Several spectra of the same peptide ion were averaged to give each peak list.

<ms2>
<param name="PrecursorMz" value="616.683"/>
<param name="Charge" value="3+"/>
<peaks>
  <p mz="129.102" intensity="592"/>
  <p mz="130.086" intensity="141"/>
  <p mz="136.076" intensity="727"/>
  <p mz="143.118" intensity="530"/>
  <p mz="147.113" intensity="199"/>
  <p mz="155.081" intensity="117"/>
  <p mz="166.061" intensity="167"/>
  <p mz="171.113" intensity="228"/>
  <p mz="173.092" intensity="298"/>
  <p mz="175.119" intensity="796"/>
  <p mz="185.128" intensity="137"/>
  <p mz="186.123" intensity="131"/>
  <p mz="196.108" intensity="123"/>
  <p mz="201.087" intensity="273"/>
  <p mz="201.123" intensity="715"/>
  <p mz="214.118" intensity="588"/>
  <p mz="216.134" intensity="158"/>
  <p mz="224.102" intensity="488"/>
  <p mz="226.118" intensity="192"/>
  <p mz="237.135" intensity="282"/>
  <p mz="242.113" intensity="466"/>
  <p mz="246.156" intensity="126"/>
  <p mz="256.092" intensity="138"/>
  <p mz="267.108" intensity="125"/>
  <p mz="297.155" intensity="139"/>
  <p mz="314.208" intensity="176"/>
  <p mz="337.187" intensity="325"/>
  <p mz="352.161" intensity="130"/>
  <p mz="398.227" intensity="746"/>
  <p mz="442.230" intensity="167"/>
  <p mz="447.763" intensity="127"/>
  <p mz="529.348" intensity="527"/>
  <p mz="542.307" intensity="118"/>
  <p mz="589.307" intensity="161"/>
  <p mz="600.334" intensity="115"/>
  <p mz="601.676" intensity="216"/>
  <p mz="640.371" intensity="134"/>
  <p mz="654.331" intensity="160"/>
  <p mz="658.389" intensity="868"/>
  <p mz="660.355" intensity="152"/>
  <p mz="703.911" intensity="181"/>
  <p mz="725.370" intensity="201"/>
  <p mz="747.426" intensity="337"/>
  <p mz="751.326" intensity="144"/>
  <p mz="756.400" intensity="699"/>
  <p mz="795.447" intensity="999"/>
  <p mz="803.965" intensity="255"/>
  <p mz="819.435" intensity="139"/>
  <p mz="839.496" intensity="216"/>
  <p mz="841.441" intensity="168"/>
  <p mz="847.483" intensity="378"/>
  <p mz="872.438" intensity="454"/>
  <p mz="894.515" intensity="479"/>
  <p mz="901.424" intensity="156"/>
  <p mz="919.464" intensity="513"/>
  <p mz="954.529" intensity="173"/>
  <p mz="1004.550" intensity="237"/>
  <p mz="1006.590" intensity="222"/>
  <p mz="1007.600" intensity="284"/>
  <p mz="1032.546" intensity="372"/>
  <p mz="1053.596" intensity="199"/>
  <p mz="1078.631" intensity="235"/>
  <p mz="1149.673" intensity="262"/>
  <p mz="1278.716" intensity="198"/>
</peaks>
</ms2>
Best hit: (+57.02)-PSLSKEAALVHEALVAR
ID confidence: 99%
Chemical formula: C81H138N24O25; Bonds covered: 14 of 16; Protein match: GTP cyclohydrolase 1 (folE, P0A6T5); Protein positions: 2-18; Stretches of unproven order: A13-V15
Identified fragments: 175.119 [y1]; 246.156 [y2]; 529.348 [y5]; 658.389 [y6]; 795.447 [y7]; 398.227 [y7++]; 894.515 [y8]; 447.763 [y8++]; 1007.600 [y9]; 1078.631 [y10]; 1149.673 [y11]; 1278.716 [y12]; 703.911 [y13++]; 747.426 [y14++]; 803.965 [y15++]; 847.483 [y16++]; 155.081 [b1]; 242.113 [b2]; 442.230 [b4]; 841.441 [b8]; 954.529 [b9]; 1053.596 [b10]; 660.355 [b12++]; 224.102 [b2-H2O]; 337.187 [b3-H2O]; 214.118 [a2]; 143.118 [VA-CO internal]; 171.113 [VA internal]; 173.092 [EA-CO internal]; 185.128 [AL internal]; 201.087 [EA internal]; 201.123 [SL internal]; 216.134 [SK internal]; 237.135 [VH internal]; 267.108 [HE internal]

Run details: organism=Escherichia coli. Tandem mass spectra were obtained by HCD.